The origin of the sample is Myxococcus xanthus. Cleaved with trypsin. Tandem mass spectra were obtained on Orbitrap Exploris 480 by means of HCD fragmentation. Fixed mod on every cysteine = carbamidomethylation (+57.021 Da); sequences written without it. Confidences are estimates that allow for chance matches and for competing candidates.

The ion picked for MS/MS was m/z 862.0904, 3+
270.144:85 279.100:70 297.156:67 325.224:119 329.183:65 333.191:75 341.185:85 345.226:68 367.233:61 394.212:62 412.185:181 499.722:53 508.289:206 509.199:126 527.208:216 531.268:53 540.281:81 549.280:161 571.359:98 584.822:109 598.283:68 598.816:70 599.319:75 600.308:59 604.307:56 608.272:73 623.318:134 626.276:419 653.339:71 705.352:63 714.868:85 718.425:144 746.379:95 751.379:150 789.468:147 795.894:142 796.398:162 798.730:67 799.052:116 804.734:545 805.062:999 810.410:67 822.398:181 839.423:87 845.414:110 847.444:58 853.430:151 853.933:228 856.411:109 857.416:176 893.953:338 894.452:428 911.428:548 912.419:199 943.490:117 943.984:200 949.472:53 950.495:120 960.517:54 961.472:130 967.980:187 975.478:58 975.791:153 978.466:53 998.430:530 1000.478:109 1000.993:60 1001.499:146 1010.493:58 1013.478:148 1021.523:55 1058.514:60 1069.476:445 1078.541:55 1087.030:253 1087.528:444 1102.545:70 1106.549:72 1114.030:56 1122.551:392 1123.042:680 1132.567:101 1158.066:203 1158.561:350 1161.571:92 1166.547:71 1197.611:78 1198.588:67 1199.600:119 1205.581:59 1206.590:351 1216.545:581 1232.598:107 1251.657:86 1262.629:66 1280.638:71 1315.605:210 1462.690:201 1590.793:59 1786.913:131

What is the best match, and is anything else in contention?
TAPAAGDDVPVKFVFASCQDYIGR
Confidence: confident, 99%

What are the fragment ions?
345.226 y3+
508.289 y4+
623.318 y5+
751.379 y6+
998.430 y8+
499.722 y8++
1069.476 y9+
1216.545 y10+
1315.605 y11+
1462.690 y12+
1590.793 y13+
795.894 y13++
845.414 y14++
1786.913 y15+
893.953 y15++
943.490 y16++
1000.993 y17++
1058.514 y18++
1087.030 y19++
1122.551 y20++
1158.066 y21++
1206.590 y22++
804.734 y22+++
270.144 b3+
341.185 b4+
1205.581 b23++
1114.030 y20-NH3++
394.212 b5-H2O+
1251.657 b13-H2O+
856.411 precursor-NH3+++
297.156 internal PAAG
325.224 internal PVK
412.185 internal PAAGD
527.208 internal PAAGDD
571.359 internal PVKFV
796.398 y13++ 13C
805.062 y22+++ 13C
894.452 y15++ 13C
943.984 y16++ 13C
1087.528 y19++ 13C
1158.561 y21++ 13C